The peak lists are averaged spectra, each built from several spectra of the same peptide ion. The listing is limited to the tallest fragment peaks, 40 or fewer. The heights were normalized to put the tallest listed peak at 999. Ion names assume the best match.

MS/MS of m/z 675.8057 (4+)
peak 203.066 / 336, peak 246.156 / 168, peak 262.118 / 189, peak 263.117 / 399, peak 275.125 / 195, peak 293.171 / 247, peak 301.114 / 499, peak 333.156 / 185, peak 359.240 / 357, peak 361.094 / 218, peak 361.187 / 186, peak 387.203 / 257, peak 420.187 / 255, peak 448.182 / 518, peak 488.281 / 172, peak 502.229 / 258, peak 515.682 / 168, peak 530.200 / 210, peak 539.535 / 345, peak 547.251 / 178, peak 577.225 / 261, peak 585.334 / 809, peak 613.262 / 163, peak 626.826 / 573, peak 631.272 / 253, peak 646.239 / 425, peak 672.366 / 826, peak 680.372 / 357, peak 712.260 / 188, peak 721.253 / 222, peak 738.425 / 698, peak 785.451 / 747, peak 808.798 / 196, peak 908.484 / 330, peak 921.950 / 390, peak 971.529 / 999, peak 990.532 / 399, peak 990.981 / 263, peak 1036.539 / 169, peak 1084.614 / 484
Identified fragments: 246.156 y2+; 359.240 y3+; 488.281 y4+; 585.334 y5+; 293.171 y5++; 672.366 y6+; 785.451 y7+; 971.529 y8+; 1084.614 y9+; 921.950 y15++; 203.066 b2+; 721.253 b6+; 515.682 b9++; 646.239 b11++; 808.798 b13++; 539.535 b13+++; 577.225 b14+++; 262.118 FN internal; 275.125 HH internal; 387.203 WLS internal
Potential peptides: {"SDEDHHHGDFNMH[Carbamidomethyl]LWLSPEIAR": 0.50, "SDEDHHHGDFNM[Carbamidomethyl]HLWLSPEIAR": 0.45}
Same sequence; the site is what is uncertain.

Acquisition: Sample species: Escherichia coli. Fragmentation: HCD.